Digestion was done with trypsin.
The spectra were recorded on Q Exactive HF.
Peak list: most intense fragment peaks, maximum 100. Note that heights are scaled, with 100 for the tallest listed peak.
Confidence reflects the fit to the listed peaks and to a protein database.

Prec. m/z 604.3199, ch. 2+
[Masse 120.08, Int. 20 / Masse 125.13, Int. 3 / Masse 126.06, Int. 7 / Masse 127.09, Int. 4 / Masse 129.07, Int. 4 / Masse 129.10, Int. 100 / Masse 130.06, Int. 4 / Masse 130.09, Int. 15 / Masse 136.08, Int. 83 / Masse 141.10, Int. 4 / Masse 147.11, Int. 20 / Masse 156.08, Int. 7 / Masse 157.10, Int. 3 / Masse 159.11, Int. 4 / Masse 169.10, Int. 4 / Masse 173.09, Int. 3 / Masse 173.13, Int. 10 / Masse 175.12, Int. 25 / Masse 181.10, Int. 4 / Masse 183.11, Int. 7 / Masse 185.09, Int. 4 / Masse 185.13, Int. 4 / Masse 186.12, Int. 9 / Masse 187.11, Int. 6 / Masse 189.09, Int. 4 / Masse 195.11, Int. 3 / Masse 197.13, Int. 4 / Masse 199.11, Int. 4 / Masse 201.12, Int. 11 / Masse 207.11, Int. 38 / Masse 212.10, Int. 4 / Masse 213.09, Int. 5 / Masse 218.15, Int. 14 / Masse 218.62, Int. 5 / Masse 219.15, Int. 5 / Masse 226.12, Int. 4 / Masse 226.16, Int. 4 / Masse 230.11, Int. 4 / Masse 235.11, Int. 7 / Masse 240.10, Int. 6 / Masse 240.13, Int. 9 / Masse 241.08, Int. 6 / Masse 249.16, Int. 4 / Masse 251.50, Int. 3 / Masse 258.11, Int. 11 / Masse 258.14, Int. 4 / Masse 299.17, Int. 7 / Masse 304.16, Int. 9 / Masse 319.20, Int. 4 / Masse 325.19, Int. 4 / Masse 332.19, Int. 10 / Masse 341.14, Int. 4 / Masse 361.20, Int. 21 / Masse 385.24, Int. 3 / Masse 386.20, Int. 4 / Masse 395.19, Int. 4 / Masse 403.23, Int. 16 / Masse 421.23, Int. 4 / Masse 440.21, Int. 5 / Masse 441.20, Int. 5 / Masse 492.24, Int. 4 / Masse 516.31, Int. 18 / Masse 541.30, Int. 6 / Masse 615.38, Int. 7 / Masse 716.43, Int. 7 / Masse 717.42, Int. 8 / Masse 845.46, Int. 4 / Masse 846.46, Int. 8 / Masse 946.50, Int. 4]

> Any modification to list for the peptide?
No modifications to list.

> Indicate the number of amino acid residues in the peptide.
Length: 11 residues.

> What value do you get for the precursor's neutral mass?
Mass (neutral) 1206.625 Da, computed as (m/z − 1.00728) × 2.

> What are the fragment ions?
  129.10 y1-H2O
  130.09 y1-NH3
  136.08 imm Y
  147.11 y1
  201.12 y2-NH3
  207.11 a2
  218.15 y2
  235.11 b2
  299.17 int LAN
  332.19 y3
  385.24 int TVLA
  386.20 y4-NH3
  403.23 y4
  516.31 y5
  615.38 y6
  716.43 y7
  845.46 y8

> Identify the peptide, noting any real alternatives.
AYQETVLANAK (99%)
Probable co-eluting peptide: AYKEIGLDTAK (2+, m/z 604.83): y3 319.20, b4 492.24, y7 717.42, y8 846.46